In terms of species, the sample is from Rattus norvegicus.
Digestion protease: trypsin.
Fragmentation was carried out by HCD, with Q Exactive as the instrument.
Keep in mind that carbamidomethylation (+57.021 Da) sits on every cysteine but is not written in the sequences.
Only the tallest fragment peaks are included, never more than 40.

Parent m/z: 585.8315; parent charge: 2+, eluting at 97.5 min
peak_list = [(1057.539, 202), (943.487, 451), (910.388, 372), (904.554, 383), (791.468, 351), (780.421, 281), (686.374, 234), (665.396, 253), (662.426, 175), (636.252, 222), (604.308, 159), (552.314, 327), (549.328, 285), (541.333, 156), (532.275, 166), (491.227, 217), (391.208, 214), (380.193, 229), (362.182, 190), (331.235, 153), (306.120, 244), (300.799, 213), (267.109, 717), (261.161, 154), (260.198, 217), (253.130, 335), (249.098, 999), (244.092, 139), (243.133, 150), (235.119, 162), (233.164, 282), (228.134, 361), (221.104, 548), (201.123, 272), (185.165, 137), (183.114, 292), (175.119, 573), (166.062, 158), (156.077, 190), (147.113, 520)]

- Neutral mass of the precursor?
  1169.648 Da, the result of (m/z minus 1.00728) times 2.

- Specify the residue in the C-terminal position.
  The residue is lysine (K).

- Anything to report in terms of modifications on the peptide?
  Modifications to report: none.

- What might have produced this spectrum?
  EHLEIFAAIK
Probability: 99%

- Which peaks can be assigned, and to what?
  147.113 (y(1)); 260.198 (y(2)); 331.235 (y(3)); 662.426 (y(6)); 791.468 (y(7)); 904.554 (y(8)); 267.109 (b(2)); 380.193 (b(3)); 249.098 (b(2)-18); 362.182 (b(3)-18); 491.227 (b(4)-18); 604.308 (b(5)-18)

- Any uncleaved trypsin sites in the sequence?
  Zero missed sites.

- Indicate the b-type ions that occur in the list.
  b2 and b3.

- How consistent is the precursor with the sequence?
  Calculated m/z 585.8295 implies an error of +3.4 ppm.

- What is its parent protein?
  ATP-binding cassette, subfamily A (ABC1), member 8a (Abca8a, D3ZCF8), residues 1381 to 1390; it is shared, with other genes numbering 1.